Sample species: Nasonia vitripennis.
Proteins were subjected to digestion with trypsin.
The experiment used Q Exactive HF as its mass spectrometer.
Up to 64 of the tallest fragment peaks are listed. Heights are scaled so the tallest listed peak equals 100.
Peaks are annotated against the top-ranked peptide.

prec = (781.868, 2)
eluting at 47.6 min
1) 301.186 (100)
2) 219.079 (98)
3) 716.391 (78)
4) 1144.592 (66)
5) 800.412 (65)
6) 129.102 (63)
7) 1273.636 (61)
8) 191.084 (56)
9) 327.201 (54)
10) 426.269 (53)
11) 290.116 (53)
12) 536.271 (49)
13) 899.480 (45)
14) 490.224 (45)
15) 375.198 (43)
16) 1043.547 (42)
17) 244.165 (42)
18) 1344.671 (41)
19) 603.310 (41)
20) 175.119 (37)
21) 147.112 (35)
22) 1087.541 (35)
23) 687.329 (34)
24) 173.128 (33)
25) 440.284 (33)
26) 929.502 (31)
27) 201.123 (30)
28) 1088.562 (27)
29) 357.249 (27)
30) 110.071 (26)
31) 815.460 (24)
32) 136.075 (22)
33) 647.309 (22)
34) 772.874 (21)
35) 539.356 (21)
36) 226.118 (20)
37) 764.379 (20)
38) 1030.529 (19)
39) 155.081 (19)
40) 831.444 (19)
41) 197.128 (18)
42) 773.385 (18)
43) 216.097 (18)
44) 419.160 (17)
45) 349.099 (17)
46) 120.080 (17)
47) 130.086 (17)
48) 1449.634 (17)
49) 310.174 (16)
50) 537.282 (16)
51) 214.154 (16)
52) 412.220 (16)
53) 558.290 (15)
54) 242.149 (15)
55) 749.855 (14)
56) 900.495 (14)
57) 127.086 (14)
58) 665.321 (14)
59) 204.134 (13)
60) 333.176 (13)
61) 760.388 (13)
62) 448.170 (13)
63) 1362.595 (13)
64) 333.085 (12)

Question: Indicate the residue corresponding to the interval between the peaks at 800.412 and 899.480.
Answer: A residue mass of 99.068, that of valine (V), matches the observed gap of 99.068.

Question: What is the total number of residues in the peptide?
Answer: Length: 14 residues.

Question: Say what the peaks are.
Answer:
y1 +K 147.112
y2 +G 204.134
y3 +P 301.186
y5 +EQ 558.290
y6 +E 687.329
y7 +L 800.412
y8 +V 899.480
y9 +M 1030.529
y10 +G 1087.541
y12 +DC(+57.02) 1362.595
y13 +S 1449.634
b2 +IS 201.123
y1-H2O 129.102
y1-NH3 130.086
y4-NH3 412.220
a2 173.128
internal DC(+57.02)G 333.085
internal C(+57.02)GM 349.099
internal C(+57.02)GMV 448.170

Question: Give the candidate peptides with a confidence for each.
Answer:
- ISDC(+57.02)GMVLEEQPGK, 0.90

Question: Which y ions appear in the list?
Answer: y1, y2, y3, y5, y6, y7, y8, y9, y10, y12 and y13.

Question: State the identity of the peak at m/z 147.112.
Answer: The ion y1 accounts for m/z 147.112: the last residue (K), charge 1+.

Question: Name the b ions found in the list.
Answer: b2.